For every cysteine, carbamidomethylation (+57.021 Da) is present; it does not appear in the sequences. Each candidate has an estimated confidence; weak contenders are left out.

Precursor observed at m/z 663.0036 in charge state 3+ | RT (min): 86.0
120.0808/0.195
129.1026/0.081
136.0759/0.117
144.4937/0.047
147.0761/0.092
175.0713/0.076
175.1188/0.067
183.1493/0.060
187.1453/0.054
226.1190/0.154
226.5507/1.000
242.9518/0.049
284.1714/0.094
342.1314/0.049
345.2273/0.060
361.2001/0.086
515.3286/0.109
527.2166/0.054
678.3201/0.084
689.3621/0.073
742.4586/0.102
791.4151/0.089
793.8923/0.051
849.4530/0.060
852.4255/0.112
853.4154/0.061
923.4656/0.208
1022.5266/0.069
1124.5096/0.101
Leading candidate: SSPQFGFTLVAYEYLHK
Confidence in the match: 0.90
Runners-up: nothing close
Molecular formula: C95H135N21O26 | Theoretical neutral mass: 1985.9887 Da | Error: +0.1 ppm
Peak labels:
120.0808/0.195 <immonium F>
129.1026/0.081 <y1-18>
136.0759/0.117 <immonium Y>
144.4937/0.047 <none>
147.0761/0.092 <a2>
175.0713/0.076 <b2>
175.1188/0.067 <none>
183.1493/0.060 <none>
187.1453/0.054 <none>
226.1190/0.154 <none>
226.5507/1.000 <none>
242.9518/0.049 <none>
284.1714/0.094 <y2>
342.1314/0.049 <none>
345.2273/0.060 <none>
361.2001/0.086 <none>
515.3286/0.109 <none>
527.2166/0.054 <int AYEY>
678.3201/0.084 <int PQFGFT>
689.3621/0.073 <y5>
742.4586/0.102 <none>
791.4151/0.089 <none>
793.8923/0.051 <none>
849.4530/0.060 <none>
852.4255/0.112 <y6>
853.4154/0.061 <none>
923.4656/0.208 <y7>
1022.5266/0.069 <y8>
1124.5096/0.101 <none>

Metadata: The sample analysed here came from Fomitopsis pinicola. Proteins run briefly into SDS-PAGE, excised as a single band, trypsin digested; peptides analysed by LC-MS/MS on an Orbitrap (Q-Exactive HF / Exploris 480). Proteolytic enzyme: trypsin. Which instrument? Orbitrap Exploris 480.